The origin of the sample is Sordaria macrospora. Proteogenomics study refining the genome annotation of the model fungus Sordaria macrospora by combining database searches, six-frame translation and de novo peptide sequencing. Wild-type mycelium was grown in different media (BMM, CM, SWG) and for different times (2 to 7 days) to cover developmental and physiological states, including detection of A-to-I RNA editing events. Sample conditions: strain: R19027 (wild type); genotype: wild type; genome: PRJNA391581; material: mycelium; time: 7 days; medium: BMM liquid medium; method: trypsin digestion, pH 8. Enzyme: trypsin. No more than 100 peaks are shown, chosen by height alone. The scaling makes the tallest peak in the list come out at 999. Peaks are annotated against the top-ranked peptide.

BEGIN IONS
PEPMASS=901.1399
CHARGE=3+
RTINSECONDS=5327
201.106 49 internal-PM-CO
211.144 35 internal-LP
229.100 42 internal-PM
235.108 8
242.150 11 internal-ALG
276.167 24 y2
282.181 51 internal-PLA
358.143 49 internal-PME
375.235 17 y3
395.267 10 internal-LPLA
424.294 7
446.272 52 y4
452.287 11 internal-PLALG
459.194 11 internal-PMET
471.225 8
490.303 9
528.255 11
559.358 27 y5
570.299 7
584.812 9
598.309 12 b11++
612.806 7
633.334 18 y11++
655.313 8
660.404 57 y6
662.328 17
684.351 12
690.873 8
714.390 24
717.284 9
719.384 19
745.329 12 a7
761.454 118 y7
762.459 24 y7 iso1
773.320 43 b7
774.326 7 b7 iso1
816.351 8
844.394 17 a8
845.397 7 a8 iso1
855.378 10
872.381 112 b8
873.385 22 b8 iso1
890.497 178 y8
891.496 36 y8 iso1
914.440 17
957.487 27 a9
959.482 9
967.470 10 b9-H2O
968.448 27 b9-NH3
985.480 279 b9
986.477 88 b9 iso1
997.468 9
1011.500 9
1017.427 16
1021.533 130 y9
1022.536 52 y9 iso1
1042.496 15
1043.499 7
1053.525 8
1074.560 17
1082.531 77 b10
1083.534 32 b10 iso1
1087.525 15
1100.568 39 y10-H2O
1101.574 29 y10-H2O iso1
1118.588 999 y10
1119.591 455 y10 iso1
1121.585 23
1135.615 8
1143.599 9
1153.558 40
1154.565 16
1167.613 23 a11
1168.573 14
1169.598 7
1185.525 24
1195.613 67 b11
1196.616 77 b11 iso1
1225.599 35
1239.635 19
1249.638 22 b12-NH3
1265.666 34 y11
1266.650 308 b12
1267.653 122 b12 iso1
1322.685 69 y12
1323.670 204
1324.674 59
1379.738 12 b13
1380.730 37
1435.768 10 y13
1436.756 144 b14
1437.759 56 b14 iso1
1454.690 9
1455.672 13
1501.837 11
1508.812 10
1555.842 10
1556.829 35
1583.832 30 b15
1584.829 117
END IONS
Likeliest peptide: ATENYGHVLPLALGFPMETTIAVTR - almost certain, 99%
Mass error: +1.2 ppm | Backbone bonds with an ion: 17 of 24 | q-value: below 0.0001 | Organism: Sordaria macrospora | Observed mass: 2700.398 Da | Residues the ladder does not order: A1-H7, T24-R25